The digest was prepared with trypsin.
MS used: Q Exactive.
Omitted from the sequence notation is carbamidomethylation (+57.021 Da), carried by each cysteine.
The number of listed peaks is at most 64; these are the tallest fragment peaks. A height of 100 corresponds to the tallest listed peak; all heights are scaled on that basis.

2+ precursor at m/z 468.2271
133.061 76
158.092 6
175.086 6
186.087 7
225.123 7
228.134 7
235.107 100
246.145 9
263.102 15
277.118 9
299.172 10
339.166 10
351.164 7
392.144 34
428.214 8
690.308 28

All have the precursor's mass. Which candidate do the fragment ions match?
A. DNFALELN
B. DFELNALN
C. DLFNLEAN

Best fit: B
Per candidate, the matched b and y ions number 3 for A, 5 for B and 1 for C.

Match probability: 98%
Marked peaks: 235.107 = a(2) | 133.061 = y(1) | 392.144 = b(3) | 690.308 = b(6) | 263.102 = b(2) | 299.172 = y(3)-H2O | 246.145 = y(2) | 277.118 = internal FE | 428.214 = internal ELNA | 186.087 = internal NA | 228.134 = y(2)-H2O | 158.092 = internal NA-CO